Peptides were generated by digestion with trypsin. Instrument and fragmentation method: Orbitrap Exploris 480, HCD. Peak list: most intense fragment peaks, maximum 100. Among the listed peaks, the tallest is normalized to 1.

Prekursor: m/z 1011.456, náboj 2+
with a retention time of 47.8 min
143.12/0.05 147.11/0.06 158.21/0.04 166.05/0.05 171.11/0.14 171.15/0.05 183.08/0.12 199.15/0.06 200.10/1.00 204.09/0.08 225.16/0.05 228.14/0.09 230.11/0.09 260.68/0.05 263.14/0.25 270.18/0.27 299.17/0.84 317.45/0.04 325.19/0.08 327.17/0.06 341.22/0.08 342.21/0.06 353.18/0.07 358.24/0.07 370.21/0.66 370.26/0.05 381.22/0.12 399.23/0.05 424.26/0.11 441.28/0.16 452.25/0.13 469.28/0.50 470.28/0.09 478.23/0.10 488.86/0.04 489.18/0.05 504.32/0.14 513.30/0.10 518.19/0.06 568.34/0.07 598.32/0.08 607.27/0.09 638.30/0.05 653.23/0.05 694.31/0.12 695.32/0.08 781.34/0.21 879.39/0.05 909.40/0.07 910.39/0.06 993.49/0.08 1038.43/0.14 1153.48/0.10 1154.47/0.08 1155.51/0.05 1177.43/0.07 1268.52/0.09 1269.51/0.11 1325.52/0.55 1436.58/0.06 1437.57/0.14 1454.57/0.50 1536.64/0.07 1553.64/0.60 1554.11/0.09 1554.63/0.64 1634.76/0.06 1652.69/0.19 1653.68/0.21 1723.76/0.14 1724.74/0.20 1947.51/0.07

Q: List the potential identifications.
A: AQVAVVEGDDEQSSEEAMK
Chance of being right: 0.99

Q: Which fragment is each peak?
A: 143.12 = int. VA-CO | 147.11 = y1 | 171.11 = int. VA | 171.15 = int. VV-CO | 183.08 = b2-NH3 | 199.15 = int. VV | 200.10 = b2 | 228.14 = int. QV | 270.18 = int. VAV | 299.17 = b3 | 342.21 = a4 | 353.18 = b4-NH3 | 370.21 = b4 | 441.28 = a5 | 452.25 = b5-NH3 | 469.28 = b5 | 478.23 = y4 | 568.34 = b6 | 607.27 = y5 | 694.31 = y6 | 781.34 = y7 | 909.40 = y8 | 1038.43 = y9 | 1153.48 = y10 | 1325.52 = y12 | 1436.58 = y13-H2O | 1454.57 = y13 | 1553.64 = y14 | 1554.63 = y14 isotope | 1652.69 = y15 | 1723.76 = y16

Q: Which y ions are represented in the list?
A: y1, y4, y5, y6, y7, y8, y9, y10, y12, y13, y14, y15 and y16.

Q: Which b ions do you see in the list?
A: b2, b3, b4, b5 and b6.